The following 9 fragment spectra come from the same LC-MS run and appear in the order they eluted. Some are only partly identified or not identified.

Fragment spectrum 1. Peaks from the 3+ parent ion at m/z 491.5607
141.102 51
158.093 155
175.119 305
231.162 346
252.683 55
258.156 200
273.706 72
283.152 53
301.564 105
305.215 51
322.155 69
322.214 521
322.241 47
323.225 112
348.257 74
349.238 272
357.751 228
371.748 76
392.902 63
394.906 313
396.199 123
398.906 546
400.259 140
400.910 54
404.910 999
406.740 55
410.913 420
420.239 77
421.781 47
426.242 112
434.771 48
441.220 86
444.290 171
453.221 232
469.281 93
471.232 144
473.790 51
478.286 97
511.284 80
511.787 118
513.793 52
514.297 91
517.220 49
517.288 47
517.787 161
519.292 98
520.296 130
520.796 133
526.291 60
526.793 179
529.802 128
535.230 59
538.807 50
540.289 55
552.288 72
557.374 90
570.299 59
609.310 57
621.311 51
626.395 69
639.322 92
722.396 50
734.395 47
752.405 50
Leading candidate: (tmtpro)-RLS(ph)VGSS(ph)M(ox)R - low or (tmtpro)-RLS(ph)VGS(ph)SM(ox)R - low
Protein's organism: Mus musculus
Identified fragments under the best match: 158.093: y1-NH3, 175.119: y1, 231.162: b1 2+, 258.156: y2-CH4SO, 305.215: intact tag, 322.155: y2, 322.214: b3-H3PO4 2+, 371.748: b4-H3PO4 2+, 400.259: b5-H3PO4 2+, 535.230: y5-H3PO4, 557.374: b2-NH3

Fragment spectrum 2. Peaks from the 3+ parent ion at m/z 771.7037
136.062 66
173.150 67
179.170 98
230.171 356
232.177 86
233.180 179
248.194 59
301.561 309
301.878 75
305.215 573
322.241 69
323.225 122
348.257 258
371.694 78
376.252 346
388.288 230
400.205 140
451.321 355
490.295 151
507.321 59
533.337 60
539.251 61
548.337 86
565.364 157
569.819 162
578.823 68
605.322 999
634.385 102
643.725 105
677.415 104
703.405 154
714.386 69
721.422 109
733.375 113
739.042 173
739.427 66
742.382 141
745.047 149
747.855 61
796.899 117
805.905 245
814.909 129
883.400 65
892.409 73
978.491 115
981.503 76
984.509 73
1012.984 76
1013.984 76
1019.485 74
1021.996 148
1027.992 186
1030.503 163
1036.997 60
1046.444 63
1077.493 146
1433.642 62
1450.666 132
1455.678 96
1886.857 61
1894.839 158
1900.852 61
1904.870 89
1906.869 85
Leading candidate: (tmtpro)-ANDHGYDNFRSS(ph)NK(tmtpro) - medium or (tmtpro)-ANDHGYDNFRS(ph)SNK(tmtpro) - very low
Identified fragments under the best match: 305.215: intact tag, 348.257: a1, 371.694: b4 2+, 376.252: b1, 400.205: b5 2+, 451.321: y1, 490.295: b2, 539.251: b7 2+, 548.337: y2-NH3, 565.364: y2, 569.819: y7-H3PO4 2+, 605.322: b3, 634.385: y3-H3PO4, 714.386: a4, 721.422: y4-H3PO4, 739.042: prec-H3PO4 3+, 742.382: b4, 747.855: b10 2+, 805.905: y11-H3PO4 2+, 1077.493: b7

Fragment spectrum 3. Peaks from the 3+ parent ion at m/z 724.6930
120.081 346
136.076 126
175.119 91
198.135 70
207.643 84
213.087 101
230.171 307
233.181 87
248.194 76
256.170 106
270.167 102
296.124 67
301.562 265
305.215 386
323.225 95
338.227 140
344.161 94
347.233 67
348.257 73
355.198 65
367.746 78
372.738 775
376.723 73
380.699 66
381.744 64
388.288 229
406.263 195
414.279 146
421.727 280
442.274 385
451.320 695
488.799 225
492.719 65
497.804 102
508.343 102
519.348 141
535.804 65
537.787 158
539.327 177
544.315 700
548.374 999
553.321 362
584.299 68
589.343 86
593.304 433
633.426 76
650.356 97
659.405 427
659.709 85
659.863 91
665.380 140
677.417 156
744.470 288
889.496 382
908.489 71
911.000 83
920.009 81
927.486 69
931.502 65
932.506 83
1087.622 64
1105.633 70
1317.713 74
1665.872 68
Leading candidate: (tmtpro)-TIRS(ph)PYT(ph)PDEPK(tmtpro) - fairly high or (tmtpro)-TIRS(ph)PY(ph)TPDEPK(tmtpro) - very low
Theoretical neutral mass: 2171.0562 Da; Protein's organism: Mus musculus
Identified fragments under the best match: 136.076: immonium Y, 213.087: PD internal, 305.215: intact tag, 338.227: b3 2+, 372.738: b4-H3PO4 2+, 406.263: b1, 421.727: b4 2+, 451.320: y1, 519.348: b2, 548.374: y2, 593.304: b7-H3PO4 2+, 659.405: y3-H2O, 677.417: y3, 744.470: b4-H3PO4, 889.496: y5

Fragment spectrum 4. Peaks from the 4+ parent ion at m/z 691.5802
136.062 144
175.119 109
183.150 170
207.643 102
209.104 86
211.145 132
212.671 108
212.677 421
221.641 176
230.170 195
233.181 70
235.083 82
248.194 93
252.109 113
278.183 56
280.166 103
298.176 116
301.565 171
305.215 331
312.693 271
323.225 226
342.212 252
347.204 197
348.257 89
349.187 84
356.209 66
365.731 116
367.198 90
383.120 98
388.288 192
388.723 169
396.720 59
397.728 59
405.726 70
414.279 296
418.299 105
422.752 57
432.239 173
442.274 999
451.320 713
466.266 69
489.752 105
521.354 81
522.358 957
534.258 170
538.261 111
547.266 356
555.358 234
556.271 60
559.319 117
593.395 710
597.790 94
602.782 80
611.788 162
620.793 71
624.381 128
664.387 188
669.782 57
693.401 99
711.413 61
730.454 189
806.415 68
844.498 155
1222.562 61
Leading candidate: (tmtpro)-HLS(ph)STS(ph)DDEPLSSVNHAAK(tmtpro) - low or (tmtpro)-HLS(ph)ST(ph)SDDEPLSSVNHAAK(tmtpro) - very low or (tmtpro)-HLSS(ph)TS(ph)DDEPLSSVNHAAK(tmtpro) - very low
Protein's organism: Mus musculus
Identified fragments under the best match: 183.150: PL-CO internal, 209.104: HA internal, 211.145: PL internal, 221.641: b1 2+, 252.109: NH internal, 278.183: b2 2+, 280.166: PLS-H2O internal, 298.176: PLS internal, 305.215: intact tag, 312.693: b3-H3PO4 2+, 356.209: b4-H3PO4 2+, 365.731: y4 2+, 414.279: a1, 422.752: y5 2+, 442.274: b1, 451.320: y1, 522.358: y2, 555.358: b2, 559.319: y8 2+, 593.395: y3, 624.381: b3-H3PO4, 664.387: y10 2+, 669.782: b9-H3PO4 2+, 711.413: b4-H3PO4, 730.454: y4, 844.498: y5

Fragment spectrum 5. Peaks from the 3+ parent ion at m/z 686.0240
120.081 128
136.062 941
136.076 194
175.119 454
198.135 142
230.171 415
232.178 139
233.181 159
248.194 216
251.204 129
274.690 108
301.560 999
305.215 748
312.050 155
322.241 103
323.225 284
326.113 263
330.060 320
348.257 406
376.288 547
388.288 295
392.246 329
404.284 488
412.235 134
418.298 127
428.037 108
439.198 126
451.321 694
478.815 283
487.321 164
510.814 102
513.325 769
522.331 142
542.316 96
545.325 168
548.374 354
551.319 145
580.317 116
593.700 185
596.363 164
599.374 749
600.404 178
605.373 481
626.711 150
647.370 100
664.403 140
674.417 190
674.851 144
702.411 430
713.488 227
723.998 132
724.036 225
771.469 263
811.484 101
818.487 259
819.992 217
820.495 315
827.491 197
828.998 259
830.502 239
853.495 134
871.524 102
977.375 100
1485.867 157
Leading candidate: (tmtpro)-VM(ox)LLSRS(ph)PS(ph)GPK(tmtpro) - fairly high
Theoretical neutral mass: 2055.0486 Da; Protein's organism: Mus musculus
Identified fragments: 274.690: y2 2+, 305.215: intact tag, 376.288: a1, 404.284: b1, 451.321: y1, 487.321: b2-CH4SO, 510.814: b6 2+, 545.325: b7-H3PO4 2+, 548.374: y2, 551.319: b2, 600.404: b3-CH4SO, 664.403: b3, 674.417: y4-H3PO4, 713.488: b4-CH4SO, 771.469: y5-H3PO4

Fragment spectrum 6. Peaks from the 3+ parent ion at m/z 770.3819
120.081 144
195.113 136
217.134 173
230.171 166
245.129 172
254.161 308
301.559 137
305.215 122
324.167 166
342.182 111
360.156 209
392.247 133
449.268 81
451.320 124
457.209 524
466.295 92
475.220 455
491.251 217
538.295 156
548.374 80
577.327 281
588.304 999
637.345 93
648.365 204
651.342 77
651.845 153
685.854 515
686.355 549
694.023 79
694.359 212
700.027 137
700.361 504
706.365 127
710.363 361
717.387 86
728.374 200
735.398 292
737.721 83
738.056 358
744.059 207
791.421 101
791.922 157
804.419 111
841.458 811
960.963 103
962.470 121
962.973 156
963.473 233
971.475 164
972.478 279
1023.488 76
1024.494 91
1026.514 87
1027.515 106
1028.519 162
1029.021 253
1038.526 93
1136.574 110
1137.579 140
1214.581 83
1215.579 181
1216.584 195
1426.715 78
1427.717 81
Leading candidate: (tmtpro)-SGQASPSRPES(ph)PRPPFDL - high
Theoretical neutral mass: 2308.1174 Da
Identified fragments: 120.081: immonium F, 305.215: intact tag, 342.182: PPF internal, 360.156: PFD internal, 392.247: b1, 449.268: b2, 457.209: PPFD internal, 491.251: y4, 538.295: b8 2+, 577.327: b3, 588.304: y5, 648.365: b4, 651.342: b10 2+, 685.854: b11-H3PO4 2+, 686.355: b11-H3PO4 2+ iso1, 710.363: PRPPFD internal, 717.387: b5-H2O, 735.398: b5, 737.721: prec-H3PO4 3+, 841.458: y7, 1023.488: b16-NH3 2+, 1136.574: y10-H3PO4, 1137.579: y10-H3PO4 iso1

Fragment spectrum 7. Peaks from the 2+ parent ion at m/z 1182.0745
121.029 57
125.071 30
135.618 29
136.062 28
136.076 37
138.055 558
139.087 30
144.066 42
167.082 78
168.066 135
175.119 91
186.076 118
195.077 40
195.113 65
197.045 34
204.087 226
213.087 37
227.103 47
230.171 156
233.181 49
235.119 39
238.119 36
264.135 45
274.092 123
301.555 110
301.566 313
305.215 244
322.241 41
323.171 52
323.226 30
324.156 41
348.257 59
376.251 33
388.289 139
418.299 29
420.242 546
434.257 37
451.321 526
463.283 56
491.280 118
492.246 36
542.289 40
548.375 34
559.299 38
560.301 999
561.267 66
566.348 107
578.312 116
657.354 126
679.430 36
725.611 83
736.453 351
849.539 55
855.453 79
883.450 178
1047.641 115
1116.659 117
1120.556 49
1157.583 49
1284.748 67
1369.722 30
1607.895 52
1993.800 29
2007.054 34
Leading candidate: (tmtpro)-DAS(ph)PPEPAS(ph)PTIGLDK(tmtpro) - high
Theoretical neutral mass: 2362.1356 Da; Protein's organism: Mus musculus
Identified fragments: 195.113: PP internal, 227.103: PE internal, 305.215: intact tag, 324.156: PPE internal, 420.242: b1, 451.321: y1, 463.283: a2, 491.280: b2, 492.246: PPEPA internal, 560.301: b3-H3PO4, 566.348: y2, 657.354: b4-H3PO4, 679.430: y3, 736.453: y4, 849.539: y5, 883.450: b6-H3PO4, 1047.641: y7, 1116.659: y8-H3PO4, 1284.748: y10-H3PO4, 1607.895: y13-H3PO4

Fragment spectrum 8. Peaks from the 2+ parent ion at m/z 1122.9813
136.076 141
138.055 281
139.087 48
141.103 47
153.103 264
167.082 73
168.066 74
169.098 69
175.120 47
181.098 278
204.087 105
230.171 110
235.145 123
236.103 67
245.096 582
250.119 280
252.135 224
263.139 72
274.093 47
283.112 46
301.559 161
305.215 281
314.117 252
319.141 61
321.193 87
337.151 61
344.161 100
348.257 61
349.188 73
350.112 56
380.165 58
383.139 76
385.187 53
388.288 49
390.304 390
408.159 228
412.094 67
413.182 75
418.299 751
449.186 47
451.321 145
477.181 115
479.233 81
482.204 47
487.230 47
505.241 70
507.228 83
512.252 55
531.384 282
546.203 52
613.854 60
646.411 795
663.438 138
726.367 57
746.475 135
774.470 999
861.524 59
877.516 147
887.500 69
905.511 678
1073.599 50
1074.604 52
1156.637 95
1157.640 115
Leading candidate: (tmtpro)-ILDQMPAT(ph)PSS(ph)PM(ox)YVD - medium or (tmtpro)-ILDQMPATPS(ph)S(ph)PM(ox)YVD - very low
Protein's organism: Mus musculus
Identified fragments under the best match: 136.076: immonium Y, 141.103: PA-CO internal, 169.098: PA internal, 235.145: YV-CO internal, 245.096: PM(ox) internal, 263.139: YV internal, 305.215: intact tag, 350.112: PAT(ph) internal, 390.304: a1, 408.159: PM(ox)Y internal, 412.094: S(ph)PM(ox) internal, 418.299: b1, 507.228: PM(ox)YV internal, 531.384: b2, 646.411: b3, 746.475: a4, 774.470: b4, 877.516: a5, 887.500: b5-H2O, 905.511: b5, 1073.599: b7, 1074.604: b7 iso1, 1156.637: b8-H3PO4, 1157.640: b8-H3PO4 iso1

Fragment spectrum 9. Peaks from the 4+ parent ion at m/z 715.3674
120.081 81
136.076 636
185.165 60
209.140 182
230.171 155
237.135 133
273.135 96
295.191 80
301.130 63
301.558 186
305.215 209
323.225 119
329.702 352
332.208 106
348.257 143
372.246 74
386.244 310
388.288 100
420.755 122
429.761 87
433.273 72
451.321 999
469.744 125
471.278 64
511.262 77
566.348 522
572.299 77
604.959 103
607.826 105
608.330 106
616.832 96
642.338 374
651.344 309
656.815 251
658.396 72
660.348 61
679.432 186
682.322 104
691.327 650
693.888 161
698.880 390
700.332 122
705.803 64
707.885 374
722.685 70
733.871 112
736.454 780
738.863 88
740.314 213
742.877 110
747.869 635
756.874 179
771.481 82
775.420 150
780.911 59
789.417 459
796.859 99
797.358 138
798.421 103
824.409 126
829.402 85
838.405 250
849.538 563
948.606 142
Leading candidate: (tmtpro)-QRS(ph)LS(ph)TSGESLYHVLGLDK(tmtpro) - medium or (tmtpro)-QRS(ph)LSTS(ph)GESLYHVLGLDK(tmtpro) - very low or (tmtpro)-QRS(ph)LST(ph)SGESLYHVLGLDK(tmtpro) - very low
Protein's organism: Mus musculus
Identified fragments under the best match: 136.076: immonium Y, 209.140: HV-CO internal, 237.135: HV internal, 273.135: YH-CO internal, 295.191: b2 2+, 301.130: YH internal, 305.215: intact tag, 329.702: b3-H3PO4 2+, 386.244: b4-H3PO4 2+, 433.273: b1, 451.321: y1, 469.744: b5-H3PO4 2+, 566.348: y2, 608.330: y14 3+, 656.815: b9-H3PO4 2+, 658.396: b3-H3PO4, 679.432: y3, 700.332: b10-H3PO4 2+, 705.803: b9 2+, 736.454: y4, 740.314: b10-H2O 2+, 756.874: b11-H3PO4 2+, 771.481: b4-H3PO4, 796.859: b11-H2O 2+, 797.358: b11-H2O 2+ iso1, 838.405: b12-H3PO4 2+, 849.538: y5, 948.606: y6

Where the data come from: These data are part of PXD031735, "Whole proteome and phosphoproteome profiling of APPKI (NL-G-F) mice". Sample origin: Mus musculus. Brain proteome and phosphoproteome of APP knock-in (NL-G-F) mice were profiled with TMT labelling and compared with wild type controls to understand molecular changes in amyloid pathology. Sample conditions: material: brain. Proteolysis was carried out with trypsin. Measured on Q Exactive HF (HCD).